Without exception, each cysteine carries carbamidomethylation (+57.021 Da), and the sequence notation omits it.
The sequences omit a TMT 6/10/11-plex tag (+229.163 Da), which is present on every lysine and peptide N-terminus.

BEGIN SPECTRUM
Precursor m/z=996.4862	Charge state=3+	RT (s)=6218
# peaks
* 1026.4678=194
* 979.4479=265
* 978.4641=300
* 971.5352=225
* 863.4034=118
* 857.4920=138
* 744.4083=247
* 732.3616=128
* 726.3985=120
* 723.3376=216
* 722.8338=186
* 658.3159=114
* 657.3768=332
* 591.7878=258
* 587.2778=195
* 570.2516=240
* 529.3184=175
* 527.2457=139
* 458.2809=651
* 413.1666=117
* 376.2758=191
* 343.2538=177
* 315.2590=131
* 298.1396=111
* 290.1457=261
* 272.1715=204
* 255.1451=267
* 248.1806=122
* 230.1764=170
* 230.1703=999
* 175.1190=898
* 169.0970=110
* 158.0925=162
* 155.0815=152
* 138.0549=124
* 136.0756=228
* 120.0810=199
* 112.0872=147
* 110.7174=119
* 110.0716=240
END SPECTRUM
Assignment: LDAQSLNLSQEDFDRYMSGQTSPR
Estimated probability: 99%
Mods: only the fixed ones | Monoisotopic mass: 2986.4294 Da | Intensity explained: 68% | Bond coverage: 14 of 23 | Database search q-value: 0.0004 | Taxon: Homo sapiens | Neutral mass: 2986.437 Da
Annotated peaks:
112.0872: immonium R-NH3
120.0810: immonium F
136.0756: immonium Y
158.0925: y1-NH3
175.1190: y1
230.1703: intact tag
255.1451: y2-NH3
272.1715: y2
315.2590: a1
343.2538: b1
458.2809: b2
529.3184: b3
591.7878: y10++
657.3768: b4
722.8338: y12++
723.3376: y12++ M+1
726.3985: b5-H2O
732.3616: y7
744.4083: b5
857.4920: b6
863.4034: y8
971.5352: b7
1026.4678: y9

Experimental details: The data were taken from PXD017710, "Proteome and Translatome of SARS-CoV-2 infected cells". The sample is from Homo sapiens. enzyme=trypsin. Measured on Q Exactive HF (HCD).